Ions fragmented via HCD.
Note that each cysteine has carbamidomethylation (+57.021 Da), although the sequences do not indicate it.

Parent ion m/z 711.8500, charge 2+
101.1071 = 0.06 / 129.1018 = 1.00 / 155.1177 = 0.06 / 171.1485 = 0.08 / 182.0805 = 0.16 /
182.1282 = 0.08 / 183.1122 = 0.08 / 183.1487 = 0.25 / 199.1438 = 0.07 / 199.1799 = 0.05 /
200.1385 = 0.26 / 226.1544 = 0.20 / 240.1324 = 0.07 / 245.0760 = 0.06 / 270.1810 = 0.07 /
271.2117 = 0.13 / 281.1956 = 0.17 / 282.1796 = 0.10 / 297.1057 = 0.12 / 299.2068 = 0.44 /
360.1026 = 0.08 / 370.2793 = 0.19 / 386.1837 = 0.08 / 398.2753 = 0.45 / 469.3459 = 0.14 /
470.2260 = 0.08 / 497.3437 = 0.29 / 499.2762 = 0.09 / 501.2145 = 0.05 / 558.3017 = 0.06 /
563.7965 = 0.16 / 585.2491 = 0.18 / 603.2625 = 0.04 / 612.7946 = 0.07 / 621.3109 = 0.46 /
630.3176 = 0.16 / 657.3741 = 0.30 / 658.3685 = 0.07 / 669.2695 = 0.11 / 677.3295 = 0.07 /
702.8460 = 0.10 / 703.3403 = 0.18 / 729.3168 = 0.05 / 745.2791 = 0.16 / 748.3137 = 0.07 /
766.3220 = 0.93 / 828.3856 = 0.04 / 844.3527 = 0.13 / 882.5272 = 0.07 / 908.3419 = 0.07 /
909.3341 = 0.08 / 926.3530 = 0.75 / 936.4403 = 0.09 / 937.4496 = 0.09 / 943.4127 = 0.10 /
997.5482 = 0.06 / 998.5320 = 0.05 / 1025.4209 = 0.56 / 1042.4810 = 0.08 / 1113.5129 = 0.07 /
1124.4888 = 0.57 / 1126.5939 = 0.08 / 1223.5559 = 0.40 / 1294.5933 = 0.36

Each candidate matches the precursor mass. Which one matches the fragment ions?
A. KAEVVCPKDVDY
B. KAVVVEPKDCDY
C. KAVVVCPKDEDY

C

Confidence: 99%
Ion assignments:
  101.1071 a1
  171.1485 int(VV-CO)
  182.0805 y1
  182.1282 b2-H2O
  183.1122 b2-NH3
  199.1438 int(VV)
  200.1385 b2
  226.1544 int(PK)
  245.0760 int(DE)
  270.1810 int(AVV)
  271.2117 a3
  281.1956 b3-H2O
  282.1796 b3-NH3
  297.1057 y2
  299.2068 b3
  360.1026 int(DED)
  370.2793 a4
  386.1837 int(CPK)
  398.2753 b4
  469.3459 a5
  470.2260 int(PKDE)
  497.3437 b5
  499.2762 b9++
  501.2145 int(CPKD)
  563.7965 b10++
  585.2491 int(PKDED)
  612.7946 b11-NH3++
  621.3109 b11++
  657.3741 b6
  669.2695 y5
  702.8460 p-H2O++
  703.3403 p-NH3++
  748.3137 y6-H2O
  766.3220 y6
  882.5272 b8
  908.3419 y7-H2O
  909.3341 y7-NH3
  926.3530 y7
  997.5482 b9
  1025.4209 y8
  1124.4888 y9
  1126.5939 b10
  1223.5559 y10
  1294.5933 y11